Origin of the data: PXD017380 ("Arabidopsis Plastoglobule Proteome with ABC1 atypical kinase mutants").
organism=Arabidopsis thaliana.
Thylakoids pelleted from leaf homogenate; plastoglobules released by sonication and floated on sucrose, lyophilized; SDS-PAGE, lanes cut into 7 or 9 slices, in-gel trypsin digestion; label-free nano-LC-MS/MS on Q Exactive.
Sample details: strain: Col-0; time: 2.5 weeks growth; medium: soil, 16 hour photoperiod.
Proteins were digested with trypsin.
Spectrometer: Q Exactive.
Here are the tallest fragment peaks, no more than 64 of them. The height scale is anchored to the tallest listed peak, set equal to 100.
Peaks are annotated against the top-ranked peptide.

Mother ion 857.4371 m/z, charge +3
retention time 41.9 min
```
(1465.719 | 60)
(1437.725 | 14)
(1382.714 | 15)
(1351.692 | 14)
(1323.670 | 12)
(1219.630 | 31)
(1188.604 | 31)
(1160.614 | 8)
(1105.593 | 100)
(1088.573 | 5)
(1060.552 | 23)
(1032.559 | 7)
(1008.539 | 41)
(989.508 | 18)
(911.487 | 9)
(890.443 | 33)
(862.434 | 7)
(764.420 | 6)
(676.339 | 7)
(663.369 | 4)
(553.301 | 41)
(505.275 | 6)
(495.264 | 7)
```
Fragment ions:
y5	663.369
y6 +T	764.420
y7 +F	911.487
y8 +P	1008.539
y9 +P	1105.593
y9++	553.301
y10 +N	1219.630
y11 +Y	1382.714
b8	890.443
b9 +V	989.508
b9++	495.264
b10 +A	1060.552
b11 +Q	1188.604
b12++ +Y	676.339
b13 +N	1465.719
y9-NH3	1088.573
a10	1032.559
a11	1160.614
a13	1437.725
Best match: VRDGVSFEVAQYNPPFTLPFMR
How sure: fairly confident
Modifications: none
Elemental formula: C119H176N30O32S
Calculated mass: 2569.2788 Da
Error: +4.2 ppm
Explained intensity: 92%
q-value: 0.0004
Neutral mass: 2569.289 Da
Residues whose order the peaks leave open: V1-E8, L18-R22